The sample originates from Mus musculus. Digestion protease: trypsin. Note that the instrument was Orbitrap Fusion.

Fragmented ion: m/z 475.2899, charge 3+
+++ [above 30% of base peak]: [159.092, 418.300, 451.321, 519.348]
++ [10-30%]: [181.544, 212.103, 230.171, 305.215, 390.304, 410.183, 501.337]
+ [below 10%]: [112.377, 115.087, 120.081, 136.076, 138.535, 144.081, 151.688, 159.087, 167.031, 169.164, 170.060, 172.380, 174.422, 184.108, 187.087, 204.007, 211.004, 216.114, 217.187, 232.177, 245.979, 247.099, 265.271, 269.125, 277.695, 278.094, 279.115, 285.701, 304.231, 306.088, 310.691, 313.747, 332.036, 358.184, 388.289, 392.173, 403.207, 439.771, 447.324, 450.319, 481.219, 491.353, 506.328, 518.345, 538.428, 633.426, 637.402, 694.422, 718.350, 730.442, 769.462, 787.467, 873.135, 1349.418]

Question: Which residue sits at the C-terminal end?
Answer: Residue: lysine (K).

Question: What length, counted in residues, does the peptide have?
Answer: It contains 7 residues.

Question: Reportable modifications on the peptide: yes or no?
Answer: Yep: a TMTpro tag on the N-terminus and a TMTpro tag on K7.

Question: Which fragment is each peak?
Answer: y1+ 451.321, y2+ 637.402, y3+ 694.422, b1+ 418.300, b2+ 519.348, b4+ 730.442, b5+ 787.467, y2-NH3++ 310.691, b2-H2O+ 501.337, b5-H2O+ 769.462, a1+ 390.304, a2+ 491.353, int. PN-CO 184.108, int. PN 212.103, int. PNG 269.125, W immonium 159.092, whole tag 305.215

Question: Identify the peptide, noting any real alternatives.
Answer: [+304.2071]-LTPNGWK[+304.2071] - 0.95

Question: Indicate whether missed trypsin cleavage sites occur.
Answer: No missed sites.

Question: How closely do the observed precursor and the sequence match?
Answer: Compared with the calculated m/z (475.2900), the error amounts to -0.1 ppm.